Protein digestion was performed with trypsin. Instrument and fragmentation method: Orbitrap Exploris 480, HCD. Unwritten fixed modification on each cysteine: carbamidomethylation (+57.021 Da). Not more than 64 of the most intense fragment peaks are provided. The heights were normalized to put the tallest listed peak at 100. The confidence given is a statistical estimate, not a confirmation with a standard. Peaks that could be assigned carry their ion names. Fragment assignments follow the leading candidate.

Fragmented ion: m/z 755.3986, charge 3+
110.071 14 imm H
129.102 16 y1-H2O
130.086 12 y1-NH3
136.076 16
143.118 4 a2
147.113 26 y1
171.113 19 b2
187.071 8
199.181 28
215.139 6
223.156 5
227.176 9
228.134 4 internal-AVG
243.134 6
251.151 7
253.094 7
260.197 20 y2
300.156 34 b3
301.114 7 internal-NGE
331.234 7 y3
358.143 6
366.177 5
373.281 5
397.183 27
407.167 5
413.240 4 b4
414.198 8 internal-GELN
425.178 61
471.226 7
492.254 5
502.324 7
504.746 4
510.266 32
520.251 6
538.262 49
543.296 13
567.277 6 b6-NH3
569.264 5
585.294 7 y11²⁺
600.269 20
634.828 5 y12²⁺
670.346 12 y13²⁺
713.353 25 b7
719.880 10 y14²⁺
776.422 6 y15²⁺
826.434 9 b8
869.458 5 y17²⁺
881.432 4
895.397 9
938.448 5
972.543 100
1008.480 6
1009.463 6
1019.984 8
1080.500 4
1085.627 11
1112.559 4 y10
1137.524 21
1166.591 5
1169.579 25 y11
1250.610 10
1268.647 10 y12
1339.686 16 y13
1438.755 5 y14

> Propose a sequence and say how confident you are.
LGELNGELVAVGSDHEEALALK
P(correct): 99%
Close rivals: none close

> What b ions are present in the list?
b2, b3, b4, b7 and b8.

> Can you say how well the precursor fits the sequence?
The calculated m/z comes out at 755.3971, for an error of +1.9 ppm.

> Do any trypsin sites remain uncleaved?
It has none.

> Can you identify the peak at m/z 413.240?
What appears at m/z 413.240 is b4, namely the first 4 residues (LGEL), charge 1+.